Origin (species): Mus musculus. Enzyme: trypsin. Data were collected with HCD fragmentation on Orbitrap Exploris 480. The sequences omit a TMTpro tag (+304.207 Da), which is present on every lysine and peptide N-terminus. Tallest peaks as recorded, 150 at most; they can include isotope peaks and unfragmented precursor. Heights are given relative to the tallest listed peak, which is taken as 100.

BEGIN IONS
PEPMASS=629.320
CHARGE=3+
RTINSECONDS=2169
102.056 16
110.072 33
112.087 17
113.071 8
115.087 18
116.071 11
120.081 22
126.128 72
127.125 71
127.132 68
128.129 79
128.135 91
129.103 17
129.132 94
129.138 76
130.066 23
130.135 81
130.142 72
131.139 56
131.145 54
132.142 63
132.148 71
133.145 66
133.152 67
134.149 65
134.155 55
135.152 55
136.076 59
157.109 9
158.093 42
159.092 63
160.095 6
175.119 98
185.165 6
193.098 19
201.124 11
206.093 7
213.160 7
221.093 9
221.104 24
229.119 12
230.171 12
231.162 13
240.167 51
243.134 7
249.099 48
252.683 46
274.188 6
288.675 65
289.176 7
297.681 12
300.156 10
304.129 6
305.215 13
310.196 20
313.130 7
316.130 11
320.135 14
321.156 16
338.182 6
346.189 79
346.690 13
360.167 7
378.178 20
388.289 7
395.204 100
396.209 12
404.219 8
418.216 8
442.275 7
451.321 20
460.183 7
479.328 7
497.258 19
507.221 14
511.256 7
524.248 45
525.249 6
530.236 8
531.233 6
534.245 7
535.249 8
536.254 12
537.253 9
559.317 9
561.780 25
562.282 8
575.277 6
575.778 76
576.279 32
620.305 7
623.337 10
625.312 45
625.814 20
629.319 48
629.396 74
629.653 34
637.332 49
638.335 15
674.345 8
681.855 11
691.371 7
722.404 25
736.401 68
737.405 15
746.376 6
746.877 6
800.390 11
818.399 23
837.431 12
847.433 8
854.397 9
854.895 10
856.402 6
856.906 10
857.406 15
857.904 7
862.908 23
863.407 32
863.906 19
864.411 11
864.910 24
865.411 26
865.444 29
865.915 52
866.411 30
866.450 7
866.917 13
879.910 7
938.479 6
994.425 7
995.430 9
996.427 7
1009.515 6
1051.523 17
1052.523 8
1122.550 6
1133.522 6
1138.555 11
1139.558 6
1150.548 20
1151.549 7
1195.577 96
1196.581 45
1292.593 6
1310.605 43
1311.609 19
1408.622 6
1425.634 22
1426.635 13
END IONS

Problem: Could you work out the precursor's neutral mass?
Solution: The neutral mass is 1884.938 Da, from (m/z − 1.00728) × 3.

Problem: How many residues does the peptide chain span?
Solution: Residue count: 13.

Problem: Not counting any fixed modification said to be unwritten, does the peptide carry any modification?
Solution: Modifications to report: none.

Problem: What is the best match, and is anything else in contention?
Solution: RDDGSWEVIEGYR
Match confidence: almost certain, 99%

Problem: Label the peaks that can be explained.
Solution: 102.056 (immonium E); 112.087 (immonium R-NH3); 126.128 (tag reporter); 127.125 (tag reporter); 127.132 (tag reporter); 128.129 (tag reporter); 128.135 (tag reporter); 129.132 (tag reporter); 129.138 (tag reporter); 130.135 (tag reporter); 130.142 (tag reporter); 131.139 (tag reporter); 131.145 (tag reporter); 132.142 (tag reporter); 132.148 (tag reporter); 133.145 (tag reporter); 133.152 (tag reporter); 134.149 (tag reporter); 134.155 (tag reporter); 135.152 (tag reporter); 136.076 (immonium Y); 157.109 (y1-H2O); 158.093 (y1-NH3); 159.092 (immonium W); 160.095 (immonium W 13C); 175.119 (y1); 185.165 (internal VI-CO); 193.098 (internal GY-CO); 201.124 (internal EV-CO); 213.160 (internal VI); 221.093 (internal GY); 229.119 (internal EV); 231.162 (b1^2+); 243.134 (internal IE); 288.675 (b2^2+); 289.176 (b2^2+ 13C); 300.156 (internal IEG); 305.215 (whole tag); 316.130 (internal WE); 321.156 (y2-NH3); 338.182 (y2); 346.189 (b3^2+); 346.690 (b3^2+ 13C); 378.178 (y3-NH3); 395.204 (y3); 396.209 (y3 13C); 418.216 (b5^2+); 460.183 (internal GSWE); 507.221 (y4-NH3); 511.256 (b6^2+); 524.248 (y4); 525.249 (y4 13C); 559.317 (b2-NH3); 575.778 (b7^2+); 576.279 (b7^2+ 13C); 620.305 (y5-NH3); 625.312 (b8^2+); 625.814 (b8^2+ 13C); 629.319 (p^3+); 629.653 (p^3+ 13C); 637.332 (y5); 638.335 (y5 13C); 674.345 (b3-NH3); 681.855 (b9^2+); 691.371 (b3); 736.401 (y6); 737.405 (y6 13C); 746.376 (b10^2+); 746.877 (b10^2+ 13C); 818.399 (b5-NH3); 847.433 (y7-H2O); 865.444 (y7); 866.450 (y7 13C); 1051.523 (y8); 1052.523 (y8 13C); 1122.550 (a7); 1133.522 (b7-NH3); 1138.555 (y9); 1139.558 (y9 13C); 1150.548 (b7); 1151.549 (b7 13C); 1195.577 (y10); 1196.581 (y10 13C); 1292.593 (y11-H2O); 1310.605 (y11); 1311.609 (y11 13C); 1425.634 (y12); 1426.635 (y12 13C)

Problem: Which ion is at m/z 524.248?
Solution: At m/z 524.248: y4, corresponding to the last 4 residues (EGYR), charge 1+.